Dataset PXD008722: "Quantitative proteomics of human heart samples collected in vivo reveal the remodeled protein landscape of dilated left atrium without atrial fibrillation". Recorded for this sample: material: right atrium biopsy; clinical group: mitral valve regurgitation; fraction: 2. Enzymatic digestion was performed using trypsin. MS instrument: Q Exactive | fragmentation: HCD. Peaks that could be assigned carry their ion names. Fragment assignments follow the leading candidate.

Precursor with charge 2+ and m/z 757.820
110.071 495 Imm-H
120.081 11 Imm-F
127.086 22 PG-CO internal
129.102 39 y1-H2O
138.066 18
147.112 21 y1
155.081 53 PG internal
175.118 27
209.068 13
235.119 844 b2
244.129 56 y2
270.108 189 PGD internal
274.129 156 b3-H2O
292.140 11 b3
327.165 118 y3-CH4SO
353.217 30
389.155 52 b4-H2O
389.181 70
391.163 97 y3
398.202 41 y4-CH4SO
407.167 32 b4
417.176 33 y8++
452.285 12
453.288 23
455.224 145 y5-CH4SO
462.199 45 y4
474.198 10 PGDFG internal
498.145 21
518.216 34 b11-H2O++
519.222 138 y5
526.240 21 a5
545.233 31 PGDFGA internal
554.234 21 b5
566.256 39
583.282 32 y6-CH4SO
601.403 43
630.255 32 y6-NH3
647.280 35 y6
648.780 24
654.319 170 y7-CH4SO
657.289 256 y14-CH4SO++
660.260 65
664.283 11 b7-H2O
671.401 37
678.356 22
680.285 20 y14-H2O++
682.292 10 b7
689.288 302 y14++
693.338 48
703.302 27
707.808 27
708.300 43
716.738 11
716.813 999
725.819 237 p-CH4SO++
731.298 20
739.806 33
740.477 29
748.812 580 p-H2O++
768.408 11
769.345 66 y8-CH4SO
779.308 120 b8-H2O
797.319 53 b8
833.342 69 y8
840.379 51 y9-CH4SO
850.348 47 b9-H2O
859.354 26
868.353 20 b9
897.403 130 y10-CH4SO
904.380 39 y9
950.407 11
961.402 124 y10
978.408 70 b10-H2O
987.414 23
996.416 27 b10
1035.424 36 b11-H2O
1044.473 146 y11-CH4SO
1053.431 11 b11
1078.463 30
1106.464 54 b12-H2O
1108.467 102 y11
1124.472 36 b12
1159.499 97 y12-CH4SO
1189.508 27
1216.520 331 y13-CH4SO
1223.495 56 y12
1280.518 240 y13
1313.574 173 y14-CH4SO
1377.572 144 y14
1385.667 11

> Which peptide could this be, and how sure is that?
HPGDFGADAQGAM(+15.99)N(-17.03)K (90%)